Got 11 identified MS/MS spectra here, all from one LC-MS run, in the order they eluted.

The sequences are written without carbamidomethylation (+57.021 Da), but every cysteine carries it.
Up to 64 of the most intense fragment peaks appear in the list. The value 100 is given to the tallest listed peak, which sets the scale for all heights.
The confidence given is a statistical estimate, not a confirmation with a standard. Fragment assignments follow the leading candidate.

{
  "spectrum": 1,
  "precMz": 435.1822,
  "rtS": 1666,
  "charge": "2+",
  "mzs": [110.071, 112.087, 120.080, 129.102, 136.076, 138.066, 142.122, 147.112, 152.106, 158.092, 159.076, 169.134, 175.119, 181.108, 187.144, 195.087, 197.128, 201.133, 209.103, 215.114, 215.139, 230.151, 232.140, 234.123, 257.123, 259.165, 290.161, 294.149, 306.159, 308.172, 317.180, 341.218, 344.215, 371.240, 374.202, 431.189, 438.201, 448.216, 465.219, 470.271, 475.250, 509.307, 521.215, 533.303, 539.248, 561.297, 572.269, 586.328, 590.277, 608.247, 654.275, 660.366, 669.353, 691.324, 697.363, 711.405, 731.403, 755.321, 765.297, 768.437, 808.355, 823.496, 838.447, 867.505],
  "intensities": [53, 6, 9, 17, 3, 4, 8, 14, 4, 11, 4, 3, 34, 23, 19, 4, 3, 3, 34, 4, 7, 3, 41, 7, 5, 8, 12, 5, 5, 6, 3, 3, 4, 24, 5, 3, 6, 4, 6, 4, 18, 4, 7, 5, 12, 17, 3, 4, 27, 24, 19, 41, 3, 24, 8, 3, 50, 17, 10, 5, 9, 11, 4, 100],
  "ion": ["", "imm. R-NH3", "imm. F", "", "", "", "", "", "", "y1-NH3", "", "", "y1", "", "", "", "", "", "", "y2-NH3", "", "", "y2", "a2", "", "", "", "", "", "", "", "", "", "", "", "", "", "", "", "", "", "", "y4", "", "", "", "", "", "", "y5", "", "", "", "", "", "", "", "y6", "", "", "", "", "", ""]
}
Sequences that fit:
1) NFSCEGR | 0.99
Modifications: only the fixed ones; Formula: C34H52N12O13S
Likely also present: HAVLTDGR/2 at m/z 434.73, with b2 209.103, b3 308.172, y4 448.216, y5 561.297, y6 660.366, y7 731.403

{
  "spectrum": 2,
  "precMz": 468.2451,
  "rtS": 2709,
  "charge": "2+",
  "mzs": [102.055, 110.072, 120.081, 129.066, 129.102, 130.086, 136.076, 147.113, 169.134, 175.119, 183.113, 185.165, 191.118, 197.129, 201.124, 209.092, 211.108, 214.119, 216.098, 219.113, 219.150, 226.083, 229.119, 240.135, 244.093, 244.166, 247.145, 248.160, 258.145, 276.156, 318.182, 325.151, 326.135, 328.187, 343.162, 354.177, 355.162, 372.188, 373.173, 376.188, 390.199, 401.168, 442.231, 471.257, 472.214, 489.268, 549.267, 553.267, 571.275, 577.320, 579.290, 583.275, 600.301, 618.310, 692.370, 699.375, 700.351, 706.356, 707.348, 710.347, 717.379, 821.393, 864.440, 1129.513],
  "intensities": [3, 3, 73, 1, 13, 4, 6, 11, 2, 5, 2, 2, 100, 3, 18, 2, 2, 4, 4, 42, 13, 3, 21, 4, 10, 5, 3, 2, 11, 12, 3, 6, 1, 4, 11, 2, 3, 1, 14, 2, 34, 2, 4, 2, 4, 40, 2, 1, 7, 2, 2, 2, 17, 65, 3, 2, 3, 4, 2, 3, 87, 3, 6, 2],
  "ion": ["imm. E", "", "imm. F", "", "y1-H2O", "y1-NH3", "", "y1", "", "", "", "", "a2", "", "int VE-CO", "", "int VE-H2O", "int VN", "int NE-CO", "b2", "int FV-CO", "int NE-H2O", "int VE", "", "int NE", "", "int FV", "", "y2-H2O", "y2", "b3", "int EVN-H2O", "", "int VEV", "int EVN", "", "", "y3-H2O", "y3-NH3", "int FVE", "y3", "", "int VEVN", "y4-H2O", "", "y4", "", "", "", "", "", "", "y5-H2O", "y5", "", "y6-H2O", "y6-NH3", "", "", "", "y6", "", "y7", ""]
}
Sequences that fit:
1) AFVEVNEK | 0.99
Modifications: none; Formula: C42H66N10O14

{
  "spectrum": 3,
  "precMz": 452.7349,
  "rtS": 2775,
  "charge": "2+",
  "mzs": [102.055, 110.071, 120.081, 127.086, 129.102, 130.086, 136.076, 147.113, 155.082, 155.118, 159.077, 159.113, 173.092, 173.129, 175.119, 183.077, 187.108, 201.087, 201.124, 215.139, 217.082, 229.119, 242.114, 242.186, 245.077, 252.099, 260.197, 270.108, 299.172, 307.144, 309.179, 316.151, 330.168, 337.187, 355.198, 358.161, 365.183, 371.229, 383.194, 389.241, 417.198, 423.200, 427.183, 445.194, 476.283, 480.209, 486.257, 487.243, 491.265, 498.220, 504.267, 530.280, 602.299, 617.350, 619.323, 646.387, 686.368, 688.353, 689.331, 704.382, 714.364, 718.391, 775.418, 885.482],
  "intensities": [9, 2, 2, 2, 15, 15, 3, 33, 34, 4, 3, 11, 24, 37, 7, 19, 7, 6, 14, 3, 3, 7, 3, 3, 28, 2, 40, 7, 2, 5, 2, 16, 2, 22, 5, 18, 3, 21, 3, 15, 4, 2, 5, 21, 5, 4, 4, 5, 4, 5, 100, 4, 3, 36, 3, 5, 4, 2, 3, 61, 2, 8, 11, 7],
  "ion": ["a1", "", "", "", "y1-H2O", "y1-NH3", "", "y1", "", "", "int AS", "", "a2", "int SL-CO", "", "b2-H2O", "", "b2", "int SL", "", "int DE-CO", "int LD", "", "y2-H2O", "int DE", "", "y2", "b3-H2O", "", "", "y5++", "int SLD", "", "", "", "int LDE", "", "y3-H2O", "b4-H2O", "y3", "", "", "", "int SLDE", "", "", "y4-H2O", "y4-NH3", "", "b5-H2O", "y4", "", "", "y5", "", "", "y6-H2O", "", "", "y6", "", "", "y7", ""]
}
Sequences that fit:
1) EASLDEIK | 0.99
Modifications: none; Formula: C38H65N9O16

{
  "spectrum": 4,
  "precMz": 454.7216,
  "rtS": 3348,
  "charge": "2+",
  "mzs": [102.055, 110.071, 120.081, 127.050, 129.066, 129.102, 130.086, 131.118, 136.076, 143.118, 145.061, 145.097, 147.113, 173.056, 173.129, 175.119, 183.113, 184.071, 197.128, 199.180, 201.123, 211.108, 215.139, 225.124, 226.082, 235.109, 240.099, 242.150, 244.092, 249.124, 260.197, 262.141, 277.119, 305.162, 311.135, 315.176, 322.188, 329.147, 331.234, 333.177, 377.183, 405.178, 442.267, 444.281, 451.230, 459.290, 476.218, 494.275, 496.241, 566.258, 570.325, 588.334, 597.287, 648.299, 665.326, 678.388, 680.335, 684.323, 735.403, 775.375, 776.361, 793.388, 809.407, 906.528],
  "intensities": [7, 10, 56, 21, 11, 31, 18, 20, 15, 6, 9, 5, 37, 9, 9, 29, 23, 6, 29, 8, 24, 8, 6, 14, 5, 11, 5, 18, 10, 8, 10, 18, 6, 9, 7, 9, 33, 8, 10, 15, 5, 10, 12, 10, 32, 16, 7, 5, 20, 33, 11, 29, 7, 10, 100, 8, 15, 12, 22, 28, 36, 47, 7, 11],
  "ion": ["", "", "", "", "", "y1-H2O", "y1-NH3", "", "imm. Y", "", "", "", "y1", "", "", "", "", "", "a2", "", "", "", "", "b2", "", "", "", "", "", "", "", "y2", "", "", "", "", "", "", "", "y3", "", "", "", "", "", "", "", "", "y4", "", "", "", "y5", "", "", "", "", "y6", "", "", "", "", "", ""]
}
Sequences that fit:
1) [Gln->pyro-Glu]-QISTYADK | 0.99
Modifications: cyclisation to pyroglutamate on the N-terminus; Formula: C40H61N9O15

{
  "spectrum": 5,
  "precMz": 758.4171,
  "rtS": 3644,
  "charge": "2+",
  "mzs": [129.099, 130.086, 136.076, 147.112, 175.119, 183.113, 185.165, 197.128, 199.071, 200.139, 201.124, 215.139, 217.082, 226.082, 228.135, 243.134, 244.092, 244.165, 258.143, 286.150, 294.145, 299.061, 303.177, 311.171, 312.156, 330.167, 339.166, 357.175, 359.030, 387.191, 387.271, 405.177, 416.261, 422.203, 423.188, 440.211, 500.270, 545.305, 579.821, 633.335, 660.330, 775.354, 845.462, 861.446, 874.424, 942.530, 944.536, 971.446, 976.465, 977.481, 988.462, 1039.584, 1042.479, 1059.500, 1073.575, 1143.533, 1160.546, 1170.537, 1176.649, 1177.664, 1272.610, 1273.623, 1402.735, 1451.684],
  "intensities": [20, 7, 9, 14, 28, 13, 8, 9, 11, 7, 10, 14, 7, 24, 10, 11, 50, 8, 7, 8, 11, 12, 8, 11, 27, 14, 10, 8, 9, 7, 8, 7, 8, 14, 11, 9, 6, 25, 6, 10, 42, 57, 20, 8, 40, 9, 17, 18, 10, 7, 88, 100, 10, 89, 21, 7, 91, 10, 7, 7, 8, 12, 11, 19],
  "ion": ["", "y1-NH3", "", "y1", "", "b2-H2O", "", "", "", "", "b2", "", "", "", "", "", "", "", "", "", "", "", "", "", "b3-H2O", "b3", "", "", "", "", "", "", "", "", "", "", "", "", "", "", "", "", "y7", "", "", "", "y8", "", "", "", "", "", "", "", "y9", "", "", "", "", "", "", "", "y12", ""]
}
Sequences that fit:
1) ISELEVEKNDLVK | 0.90
Modifications: none; Formula: C66H114N16O24

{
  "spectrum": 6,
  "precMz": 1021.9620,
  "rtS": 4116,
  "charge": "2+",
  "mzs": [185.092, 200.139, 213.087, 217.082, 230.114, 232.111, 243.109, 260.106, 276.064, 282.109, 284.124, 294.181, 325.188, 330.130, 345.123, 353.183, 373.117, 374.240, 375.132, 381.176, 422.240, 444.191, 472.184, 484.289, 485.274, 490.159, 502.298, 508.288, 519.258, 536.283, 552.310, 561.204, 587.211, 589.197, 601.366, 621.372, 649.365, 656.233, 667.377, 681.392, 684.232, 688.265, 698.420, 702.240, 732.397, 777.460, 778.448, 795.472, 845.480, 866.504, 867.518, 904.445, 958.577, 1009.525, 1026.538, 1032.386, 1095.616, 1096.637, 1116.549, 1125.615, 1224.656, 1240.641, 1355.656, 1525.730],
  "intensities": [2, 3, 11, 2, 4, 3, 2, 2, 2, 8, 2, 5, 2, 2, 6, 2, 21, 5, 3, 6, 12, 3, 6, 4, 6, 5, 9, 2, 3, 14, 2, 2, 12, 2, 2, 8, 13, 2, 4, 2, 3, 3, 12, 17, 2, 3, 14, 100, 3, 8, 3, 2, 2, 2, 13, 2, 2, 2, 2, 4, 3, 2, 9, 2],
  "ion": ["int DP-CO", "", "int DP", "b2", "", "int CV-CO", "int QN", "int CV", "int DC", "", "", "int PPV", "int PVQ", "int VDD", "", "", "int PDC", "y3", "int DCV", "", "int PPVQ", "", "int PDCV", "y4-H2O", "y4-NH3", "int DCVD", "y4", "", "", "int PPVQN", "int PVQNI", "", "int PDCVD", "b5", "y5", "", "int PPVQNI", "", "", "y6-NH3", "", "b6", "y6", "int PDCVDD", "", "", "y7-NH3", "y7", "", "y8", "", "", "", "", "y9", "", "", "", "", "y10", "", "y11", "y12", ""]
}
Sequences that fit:
1) TDPDCVDDVCAPPVQNIK | 0.99
Modifications: only the fixed ones; Formula: C84H135N23O32S2

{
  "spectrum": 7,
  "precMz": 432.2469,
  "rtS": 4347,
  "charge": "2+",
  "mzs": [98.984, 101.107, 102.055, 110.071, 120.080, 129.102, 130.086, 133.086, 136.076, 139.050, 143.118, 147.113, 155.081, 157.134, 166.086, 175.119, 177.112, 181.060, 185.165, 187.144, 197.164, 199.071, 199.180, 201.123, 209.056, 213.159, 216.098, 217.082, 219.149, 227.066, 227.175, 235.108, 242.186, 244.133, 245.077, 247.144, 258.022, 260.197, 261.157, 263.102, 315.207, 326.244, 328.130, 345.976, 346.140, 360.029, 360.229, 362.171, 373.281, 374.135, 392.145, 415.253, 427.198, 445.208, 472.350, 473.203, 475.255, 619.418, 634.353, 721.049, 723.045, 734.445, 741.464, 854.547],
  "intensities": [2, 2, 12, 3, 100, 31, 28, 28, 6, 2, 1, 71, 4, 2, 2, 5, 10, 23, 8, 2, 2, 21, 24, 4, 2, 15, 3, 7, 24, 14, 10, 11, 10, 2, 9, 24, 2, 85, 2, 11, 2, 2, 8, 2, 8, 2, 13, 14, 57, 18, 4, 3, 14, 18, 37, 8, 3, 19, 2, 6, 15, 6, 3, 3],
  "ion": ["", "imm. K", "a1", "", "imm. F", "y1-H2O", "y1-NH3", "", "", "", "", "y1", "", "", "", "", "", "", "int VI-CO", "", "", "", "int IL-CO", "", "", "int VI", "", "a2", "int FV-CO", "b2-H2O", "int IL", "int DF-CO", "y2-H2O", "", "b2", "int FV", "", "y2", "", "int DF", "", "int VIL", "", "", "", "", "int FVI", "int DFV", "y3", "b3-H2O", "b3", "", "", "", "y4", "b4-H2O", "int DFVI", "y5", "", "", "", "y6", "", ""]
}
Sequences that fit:
1) EDFVILK | 0.99
Modifications: none; Formula: C41H66N8O12

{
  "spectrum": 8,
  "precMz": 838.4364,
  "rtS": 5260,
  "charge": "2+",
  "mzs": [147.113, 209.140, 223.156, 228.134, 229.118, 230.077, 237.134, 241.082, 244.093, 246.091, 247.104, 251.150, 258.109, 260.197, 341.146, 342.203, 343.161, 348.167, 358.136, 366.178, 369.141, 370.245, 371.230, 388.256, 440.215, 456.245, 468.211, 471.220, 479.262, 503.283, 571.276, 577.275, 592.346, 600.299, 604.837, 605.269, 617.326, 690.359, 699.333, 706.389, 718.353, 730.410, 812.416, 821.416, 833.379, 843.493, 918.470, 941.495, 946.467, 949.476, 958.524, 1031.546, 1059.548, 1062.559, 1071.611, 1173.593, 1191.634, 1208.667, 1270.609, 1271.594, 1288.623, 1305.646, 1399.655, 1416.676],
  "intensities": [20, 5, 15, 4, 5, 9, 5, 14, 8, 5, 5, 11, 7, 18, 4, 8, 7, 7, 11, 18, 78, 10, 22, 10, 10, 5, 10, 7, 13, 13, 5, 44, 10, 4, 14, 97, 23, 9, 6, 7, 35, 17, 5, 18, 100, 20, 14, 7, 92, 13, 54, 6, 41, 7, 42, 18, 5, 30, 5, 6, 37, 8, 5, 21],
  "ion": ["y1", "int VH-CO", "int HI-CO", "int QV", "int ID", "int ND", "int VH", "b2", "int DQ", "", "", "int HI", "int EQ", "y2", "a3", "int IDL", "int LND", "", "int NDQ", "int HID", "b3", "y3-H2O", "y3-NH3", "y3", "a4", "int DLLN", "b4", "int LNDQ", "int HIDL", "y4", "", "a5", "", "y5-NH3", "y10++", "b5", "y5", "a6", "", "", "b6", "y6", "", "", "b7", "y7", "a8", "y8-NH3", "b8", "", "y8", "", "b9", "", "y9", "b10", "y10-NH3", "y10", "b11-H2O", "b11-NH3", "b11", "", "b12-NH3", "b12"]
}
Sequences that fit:
1) [Gln->pyro-Glu]-QEQVHIDLLNDQLK | 0.99
Modifications: cyclisation to pyroglutamate on the N-terminus; Formula: C73H118N20O25

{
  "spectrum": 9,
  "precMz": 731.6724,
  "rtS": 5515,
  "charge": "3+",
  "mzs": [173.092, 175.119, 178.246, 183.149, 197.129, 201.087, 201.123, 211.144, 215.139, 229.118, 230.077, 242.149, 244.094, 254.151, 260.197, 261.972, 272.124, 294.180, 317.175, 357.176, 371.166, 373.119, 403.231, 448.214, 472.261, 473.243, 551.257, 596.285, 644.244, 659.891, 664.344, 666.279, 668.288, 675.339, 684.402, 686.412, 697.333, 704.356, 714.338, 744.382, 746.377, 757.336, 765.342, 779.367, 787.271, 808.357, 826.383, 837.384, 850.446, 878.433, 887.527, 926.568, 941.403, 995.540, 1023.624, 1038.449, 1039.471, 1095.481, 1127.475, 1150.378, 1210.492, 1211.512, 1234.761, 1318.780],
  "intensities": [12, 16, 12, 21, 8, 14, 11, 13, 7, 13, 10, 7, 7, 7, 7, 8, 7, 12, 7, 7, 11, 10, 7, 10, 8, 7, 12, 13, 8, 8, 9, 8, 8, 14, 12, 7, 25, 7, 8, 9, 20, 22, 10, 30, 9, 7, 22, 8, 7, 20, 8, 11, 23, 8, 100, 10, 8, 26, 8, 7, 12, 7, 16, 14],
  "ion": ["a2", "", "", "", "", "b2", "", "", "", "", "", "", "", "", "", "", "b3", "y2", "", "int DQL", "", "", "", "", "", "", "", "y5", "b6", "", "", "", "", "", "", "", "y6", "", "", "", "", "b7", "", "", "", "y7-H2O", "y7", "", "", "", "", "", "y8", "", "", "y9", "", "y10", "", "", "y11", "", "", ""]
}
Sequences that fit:
1) AEAEDQLILDGPDETGNMFK | 0.99
Modifications: none; Formula: C93H145N23O36S

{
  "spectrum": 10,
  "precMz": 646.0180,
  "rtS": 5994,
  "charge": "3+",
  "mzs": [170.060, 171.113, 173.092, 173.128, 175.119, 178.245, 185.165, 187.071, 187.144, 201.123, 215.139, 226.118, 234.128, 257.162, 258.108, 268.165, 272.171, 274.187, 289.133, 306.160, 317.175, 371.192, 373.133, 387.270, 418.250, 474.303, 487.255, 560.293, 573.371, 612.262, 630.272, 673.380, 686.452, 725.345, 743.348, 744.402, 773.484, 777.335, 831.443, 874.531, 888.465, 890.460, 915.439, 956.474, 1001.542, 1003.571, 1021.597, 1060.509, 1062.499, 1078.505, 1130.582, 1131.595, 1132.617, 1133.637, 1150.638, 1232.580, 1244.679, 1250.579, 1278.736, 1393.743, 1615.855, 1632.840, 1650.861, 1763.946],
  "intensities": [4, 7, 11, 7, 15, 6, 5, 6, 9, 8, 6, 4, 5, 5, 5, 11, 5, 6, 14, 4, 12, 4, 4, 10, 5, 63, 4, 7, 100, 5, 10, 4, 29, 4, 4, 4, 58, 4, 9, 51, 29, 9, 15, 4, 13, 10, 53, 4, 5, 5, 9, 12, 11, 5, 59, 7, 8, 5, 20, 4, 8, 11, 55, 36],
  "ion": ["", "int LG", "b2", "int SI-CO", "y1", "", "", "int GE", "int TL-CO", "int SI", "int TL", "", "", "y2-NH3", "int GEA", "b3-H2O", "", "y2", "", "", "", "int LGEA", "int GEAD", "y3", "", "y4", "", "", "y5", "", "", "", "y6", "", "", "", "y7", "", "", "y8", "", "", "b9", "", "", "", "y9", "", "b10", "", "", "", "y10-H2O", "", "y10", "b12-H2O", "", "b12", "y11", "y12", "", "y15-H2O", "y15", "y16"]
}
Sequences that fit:
1) ATLGEADKEFTSIVSLVR | 0.99
Modifications: none; Formula: C85H142N22O29

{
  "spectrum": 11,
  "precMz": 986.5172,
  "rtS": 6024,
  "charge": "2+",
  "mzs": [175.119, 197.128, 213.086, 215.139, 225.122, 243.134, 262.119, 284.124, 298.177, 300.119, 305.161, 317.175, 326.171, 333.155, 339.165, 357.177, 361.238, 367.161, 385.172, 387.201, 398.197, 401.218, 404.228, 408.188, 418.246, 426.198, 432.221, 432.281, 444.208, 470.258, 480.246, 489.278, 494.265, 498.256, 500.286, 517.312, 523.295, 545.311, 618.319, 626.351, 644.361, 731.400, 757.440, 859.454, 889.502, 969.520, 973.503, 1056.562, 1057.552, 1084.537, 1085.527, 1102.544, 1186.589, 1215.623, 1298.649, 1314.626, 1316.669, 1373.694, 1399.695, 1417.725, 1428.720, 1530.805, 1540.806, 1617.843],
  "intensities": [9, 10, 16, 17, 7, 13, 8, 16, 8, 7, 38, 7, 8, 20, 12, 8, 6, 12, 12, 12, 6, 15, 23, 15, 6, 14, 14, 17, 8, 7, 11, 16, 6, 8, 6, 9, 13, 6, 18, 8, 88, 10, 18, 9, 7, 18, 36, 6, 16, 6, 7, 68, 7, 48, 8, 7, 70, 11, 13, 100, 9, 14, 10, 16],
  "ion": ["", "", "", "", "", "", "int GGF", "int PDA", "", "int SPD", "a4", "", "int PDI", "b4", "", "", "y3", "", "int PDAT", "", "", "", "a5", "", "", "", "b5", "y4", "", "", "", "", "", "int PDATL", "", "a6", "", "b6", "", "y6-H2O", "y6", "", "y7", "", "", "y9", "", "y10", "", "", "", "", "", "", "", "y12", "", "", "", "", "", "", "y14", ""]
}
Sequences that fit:
1) AGGFVLLEESPDIPDATLK | 0.99
Modifications: none; Formula: C89H142N20O30
Likely also present: ELNSLTTLENQLEQVSR/2 at m/z 987.51, with y1 175.119, b2 243.134, b3 357.177, b4 444.208, y4 489.278, y5 618.319, y6 731.400, y8 973.503, y9 1102.544, y10 1215.623, y11 1316.669, y12 1417.725, y13 1530.805, y14 1617.843

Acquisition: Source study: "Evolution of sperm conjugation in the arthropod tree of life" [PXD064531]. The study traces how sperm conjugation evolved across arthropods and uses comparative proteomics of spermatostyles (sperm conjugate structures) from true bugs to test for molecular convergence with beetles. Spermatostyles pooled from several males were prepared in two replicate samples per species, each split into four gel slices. Conditions of this sample: organism: Cuerna striata; material: spermatostyles (pooled from several males); extract: SDS-PAGE gel slice, in-gel tryptic digest; fraction: gel slice 2. Proteolytic enzyme: trypsin. Recorded on Orbitrap Fusion Lumos.